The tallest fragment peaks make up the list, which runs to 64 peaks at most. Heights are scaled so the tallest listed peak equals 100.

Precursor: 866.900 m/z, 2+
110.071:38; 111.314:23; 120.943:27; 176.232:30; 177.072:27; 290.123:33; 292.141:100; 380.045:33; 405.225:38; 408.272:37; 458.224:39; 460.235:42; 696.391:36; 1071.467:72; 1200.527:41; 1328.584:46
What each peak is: 1071.467 -> y9, 1200.527 -> y10 +E, 1328.584 -> y11 +Q, 292.141 -> b3 +PGH, 405.225 -> b4 +L, 110.071 -> H immonium
Potential peptides:
1) PGHLQEGFGC(cys)VVTNR	long shot, 35%
Observed mass: 1731.785 Da

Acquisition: The sample is from Homo sapiens. Proteins were subjected to digestion with trypsin. MS instrument: Orbitrap Eclipse | fragmentation: HCD.